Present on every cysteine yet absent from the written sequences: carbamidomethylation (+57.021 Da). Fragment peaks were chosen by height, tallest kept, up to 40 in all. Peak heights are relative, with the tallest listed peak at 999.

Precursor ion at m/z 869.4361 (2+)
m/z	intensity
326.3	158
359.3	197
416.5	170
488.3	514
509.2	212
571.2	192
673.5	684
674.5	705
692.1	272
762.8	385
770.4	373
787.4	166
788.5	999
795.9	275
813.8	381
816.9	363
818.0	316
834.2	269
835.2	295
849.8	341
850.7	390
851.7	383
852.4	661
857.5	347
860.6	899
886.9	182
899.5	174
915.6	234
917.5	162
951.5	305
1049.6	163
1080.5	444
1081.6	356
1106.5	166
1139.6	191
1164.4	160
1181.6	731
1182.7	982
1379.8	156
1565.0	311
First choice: ITENVTYEN(deam)GKEIAR 75%
Precursor neutral mass: 1736.858 Da
Ions assigned: y7+ 788.5, parent-H2O++ 860.6, y10+ 1181.6, y6+ 673.5, y4+ 488.3, y9+ 1080.5, y13++ 762.8, y9+ iso1 1081.6, y3+ 359.3, y8-H2O+ 899.5, y8+ 917.5, b3-H2O+ 326.3, b12+ 1379.8

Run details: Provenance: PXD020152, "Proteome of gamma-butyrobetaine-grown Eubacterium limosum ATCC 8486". The sample comes from Eubacterium limosum. The sample: strain: ATCC 8486; genome: CP019962.1; material: cells; treatment: gamma-butyrobetaine as growth substrate; dose: 50 mM; medium: defined anaerobic low salt medium. Peptides were produced with trypsin as the protease. Instrument = Orbitrap Fusion. Fragment m/z values are accurate only to about 0.5.